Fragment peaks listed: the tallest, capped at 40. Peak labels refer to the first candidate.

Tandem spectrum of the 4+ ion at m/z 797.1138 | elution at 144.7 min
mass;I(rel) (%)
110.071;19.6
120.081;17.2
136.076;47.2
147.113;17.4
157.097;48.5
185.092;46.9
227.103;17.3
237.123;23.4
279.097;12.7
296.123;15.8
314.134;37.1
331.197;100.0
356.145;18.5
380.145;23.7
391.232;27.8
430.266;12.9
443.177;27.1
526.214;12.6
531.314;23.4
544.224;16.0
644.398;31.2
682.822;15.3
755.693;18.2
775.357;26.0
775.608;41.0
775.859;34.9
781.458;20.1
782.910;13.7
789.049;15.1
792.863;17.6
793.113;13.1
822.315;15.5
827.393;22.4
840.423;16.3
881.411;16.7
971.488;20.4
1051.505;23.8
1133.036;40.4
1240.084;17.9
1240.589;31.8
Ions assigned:
- y1, 147.11
- y3, 331.20
- y4, 430.27
- y5, 531.31
- y6, 644.40
- y7, 781.46
- y7++, 391.23
- y14++, 782.91
- y15++, 840.42
- y17++, 971.49
- y18++, 1051.51
- y19++, 1133.04
- y19+++, 755.69
- y21++, 1240.08
- y22+++, 881.41
- y26++++, 775.36
- b2, 185.09
- b3, 314.13
- b4, 443.18
- b5, 544.22
- b7, 822.32
- b3-H2O, 296.12
- b5-H2O, 526.21
- a2, 157.10
- precursor-NH3++++, 792.86
- int. PQ[Deamidated], 227.10
- int. YD, 279.10
- int. PQ[Deamidated]E, 356.15
- int. TYD, 380.15
- imm(H), 110.07
- imm(F), 120.08
- imm(Y), 136.08
- y26++++ isotope, 775.61
- y26++++ 2nd isotope, 775.86
- precursor-NH3++++ isotope, 793.11
- y21++ isotope, 1240.59
Shortlist:
  SPQ[Deamidated]ETYDVYC[Carbamidomethyl]YVDHLDGDVFHLTVPSK, confident, 99%
Chemical formula: C143H205N33O48S | Bond coverage: 18 of 26 | Protein match: Versican core protein (VCAN, P13611) | Protein positions: 234-260 | Observed mass: 3184.426 Da | Order not fixed by the main ion series: Y11-V12, H14-F20, P25-S26

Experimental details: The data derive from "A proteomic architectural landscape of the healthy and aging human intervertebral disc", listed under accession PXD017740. The origin of the sample is Homo sapiens. Sample details: material: intervertebral disc; extract: 4M guanidine hydrochloride extract, tryptic peptides; fraction: high pH reversed-phase fraction 2. Proteolysis was carried out with trypsin. These are HCD spectra acquired on Orbitrap Fusion Lumos.